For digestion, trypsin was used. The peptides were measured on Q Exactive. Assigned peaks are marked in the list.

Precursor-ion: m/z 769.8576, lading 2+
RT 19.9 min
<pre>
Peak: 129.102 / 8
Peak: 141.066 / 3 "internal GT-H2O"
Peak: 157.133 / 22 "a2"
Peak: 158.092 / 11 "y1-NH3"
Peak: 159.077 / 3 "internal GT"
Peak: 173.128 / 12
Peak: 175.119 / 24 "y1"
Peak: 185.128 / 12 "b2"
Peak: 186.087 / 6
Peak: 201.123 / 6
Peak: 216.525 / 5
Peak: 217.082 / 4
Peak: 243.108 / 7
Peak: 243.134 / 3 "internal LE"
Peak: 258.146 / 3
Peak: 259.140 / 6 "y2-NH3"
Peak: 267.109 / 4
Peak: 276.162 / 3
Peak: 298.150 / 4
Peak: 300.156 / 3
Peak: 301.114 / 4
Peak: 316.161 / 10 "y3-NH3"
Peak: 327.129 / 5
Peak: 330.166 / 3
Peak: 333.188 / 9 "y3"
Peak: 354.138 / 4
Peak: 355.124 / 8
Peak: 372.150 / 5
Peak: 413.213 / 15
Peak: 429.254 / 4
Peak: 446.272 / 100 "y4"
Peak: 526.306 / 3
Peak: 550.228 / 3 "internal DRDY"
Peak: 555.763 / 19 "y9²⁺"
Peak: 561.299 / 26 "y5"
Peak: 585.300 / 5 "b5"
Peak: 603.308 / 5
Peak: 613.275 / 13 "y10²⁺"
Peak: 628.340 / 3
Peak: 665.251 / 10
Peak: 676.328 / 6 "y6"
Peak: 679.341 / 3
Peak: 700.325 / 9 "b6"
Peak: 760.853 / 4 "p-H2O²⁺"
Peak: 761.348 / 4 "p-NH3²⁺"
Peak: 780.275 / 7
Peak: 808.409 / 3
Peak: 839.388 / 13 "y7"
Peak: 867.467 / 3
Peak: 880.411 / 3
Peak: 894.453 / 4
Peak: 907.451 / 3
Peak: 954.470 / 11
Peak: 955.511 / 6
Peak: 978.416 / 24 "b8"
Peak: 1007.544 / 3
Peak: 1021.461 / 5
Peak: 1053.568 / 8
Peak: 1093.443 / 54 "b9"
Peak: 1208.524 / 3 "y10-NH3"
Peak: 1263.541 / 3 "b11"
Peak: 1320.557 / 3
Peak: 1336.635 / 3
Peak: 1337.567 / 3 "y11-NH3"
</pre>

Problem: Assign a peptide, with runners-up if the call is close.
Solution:
1) ALEDRDYDDIGTR, 0.99

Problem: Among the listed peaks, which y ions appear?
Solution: y1, y3, y4, y5, y6, y7, y9 and y10.

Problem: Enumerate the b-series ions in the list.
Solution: b2, b5, b6, b8, b9 and b11.